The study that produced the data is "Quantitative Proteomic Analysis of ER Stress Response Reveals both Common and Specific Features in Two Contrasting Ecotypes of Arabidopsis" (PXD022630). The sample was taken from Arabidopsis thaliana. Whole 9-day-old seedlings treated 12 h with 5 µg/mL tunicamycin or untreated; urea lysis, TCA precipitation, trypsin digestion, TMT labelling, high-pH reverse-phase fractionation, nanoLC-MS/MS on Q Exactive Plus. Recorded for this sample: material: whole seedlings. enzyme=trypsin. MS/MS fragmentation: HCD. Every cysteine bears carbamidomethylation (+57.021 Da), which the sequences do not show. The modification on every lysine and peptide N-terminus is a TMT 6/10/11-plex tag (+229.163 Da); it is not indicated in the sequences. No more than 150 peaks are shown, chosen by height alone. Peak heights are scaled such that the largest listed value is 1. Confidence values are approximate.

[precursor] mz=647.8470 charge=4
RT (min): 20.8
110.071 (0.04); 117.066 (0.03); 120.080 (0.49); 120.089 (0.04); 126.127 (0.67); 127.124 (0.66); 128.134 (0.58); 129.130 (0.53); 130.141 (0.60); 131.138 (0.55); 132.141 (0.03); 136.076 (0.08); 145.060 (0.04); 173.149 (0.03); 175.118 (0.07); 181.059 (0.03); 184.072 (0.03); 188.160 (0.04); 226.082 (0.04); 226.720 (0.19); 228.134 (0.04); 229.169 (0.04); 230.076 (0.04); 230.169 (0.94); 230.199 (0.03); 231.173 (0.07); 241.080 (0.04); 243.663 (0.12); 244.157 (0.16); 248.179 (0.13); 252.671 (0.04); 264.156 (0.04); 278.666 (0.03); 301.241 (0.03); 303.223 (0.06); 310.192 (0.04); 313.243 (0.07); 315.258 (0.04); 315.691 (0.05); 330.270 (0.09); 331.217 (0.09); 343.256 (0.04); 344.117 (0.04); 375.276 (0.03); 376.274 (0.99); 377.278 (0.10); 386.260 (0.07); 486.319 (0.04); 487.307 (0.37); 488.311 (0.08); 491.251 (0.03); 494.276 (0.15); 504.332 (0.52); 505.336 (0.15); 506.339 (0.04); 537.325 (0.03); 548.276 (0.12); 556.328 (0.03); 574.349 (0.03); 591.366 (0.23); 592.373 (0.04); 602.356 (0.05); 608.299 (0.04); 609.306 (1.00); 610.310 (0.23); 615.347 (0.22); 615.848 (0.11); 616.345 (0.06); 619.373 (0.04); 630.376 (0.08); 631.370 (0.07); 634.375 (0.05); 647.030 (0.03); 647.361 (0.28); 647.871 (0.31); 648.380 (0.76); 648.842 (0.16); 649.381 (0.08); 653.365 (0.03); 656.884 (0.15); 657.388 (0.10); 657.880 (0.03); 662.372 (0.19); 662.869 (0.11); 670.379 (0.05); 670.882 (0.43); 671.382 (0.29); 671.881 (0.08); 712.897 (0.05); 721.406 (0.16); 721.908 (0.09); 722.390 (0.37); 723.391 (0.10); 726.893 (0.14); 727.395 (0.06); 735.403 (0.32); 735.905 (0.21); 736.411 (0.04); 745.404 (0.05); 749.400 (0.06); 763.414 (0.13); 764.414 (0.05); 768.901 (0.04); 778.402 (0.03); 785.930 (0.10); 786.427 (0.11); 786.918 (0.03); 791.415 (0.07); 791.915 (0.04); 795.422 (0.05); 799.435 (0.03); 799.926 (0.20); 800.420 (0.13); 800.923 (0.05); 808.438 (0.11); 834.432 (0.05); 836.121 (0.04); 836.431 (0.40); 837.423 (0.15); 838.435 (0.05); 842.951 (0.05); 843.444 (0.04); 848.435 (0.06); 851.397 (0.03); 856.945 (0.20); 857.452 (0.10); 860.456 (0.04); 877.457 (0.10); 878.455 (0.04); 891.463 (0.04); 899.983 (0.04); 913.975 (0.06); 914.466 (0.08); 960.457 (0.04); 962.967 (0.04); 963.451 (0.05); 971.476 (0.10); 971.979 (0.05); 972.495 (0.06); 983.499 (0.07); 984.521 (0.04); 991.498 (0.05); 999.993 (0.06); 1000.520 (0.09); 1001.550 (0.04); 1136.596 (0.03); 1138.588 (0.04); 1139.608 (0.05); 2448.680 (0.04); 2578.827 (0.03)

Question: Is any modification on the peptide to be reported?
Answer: No, none.

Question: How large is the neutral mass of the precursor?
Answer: Using (m/z − 1.00728) × 4, the mass is 2587.359 Da.

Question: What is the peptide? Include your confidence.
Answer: TYDLNFKEENNNGSQK
Confidence in the match: 90%

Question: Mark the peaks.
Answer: 609.306 (b3), 376.274 (y1), 230.169 (whole tag), 126.127 (reporter), 127.124 (reporter), 130.141 (reporter), 128.134 (reporter), 131.138 (reporter), 129.130 (reporter), 504.332 (y2), 120.080 (immonium F), 670.882 (b7²⁺), 836.431 (b5), 487.307 (y2-NH3), 722.390 (b4), 735.403 (b8²⁺), 671.382 (b7²⁺ 13C), 610.310 (b3 13C), 591.366 (y3), 735.905 (b8²⁺ 13C), 856.945 (b10²⁺), 799.926 (b9²⁺), 662.372 (b7-NH3²⁺), 244.157 (y2-NH3²⁺), 505.336 (internal-FK), 494.276 (b2), 837.423 (b5 13C), 726.893 (b8-NH3²⁺), 763.414 (internal-FKEE), 800.420 (b9²⁺ 13C), 662.869 (b7-NH3²⁺ 13C), 808.438 (a5), 857.452 (b10²⁺ 13C), 377.278 (y1 13C), 723.391 (b4 13C), 331.217 (b1), 671.881 (b7²⁺ 13C2), 630.376 (y4-H2O), 488.311 (y2-NH3 13C), 914.466 (b11²⁺ 13C), 136.076 (immonium Y), 983.499 (b6), 231.173 (whole tag 13C), 791.415 (b9-NH3²⁺), 913.975 (b11²⁺), 616.345 (internal-KEE), 303.223 (a1), 972.495 (y7-H2O), 727.395 (b8-NH3²⁺ 13C), 848.435 (b10-NH3²⁺), 838.435 (b5 13C2), 764.414 (internal-FKEE 13C), 800.923 (b9²⁺ 13C2), 745.404 (y5-NH3), 634.375 (internal-FKE), 315.691 (y4-H2O²⁺), 145.060 (internal-GS), 228.134 (internal-LN), 619.373 (internal-NFK), 736.411 (b8²⁺ 13C2), 592.373 (y3 13C), 791.915 (b9-NH3²⁺ 13C), 252.671 (y2²⁺), 486.319 (y2-H2O), 506.339 (internal-FK 13C), 117.066 (internal-GS-CO), 132.141 (reporter 13C)

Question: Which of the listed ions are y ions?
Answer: y1, y2 and y3.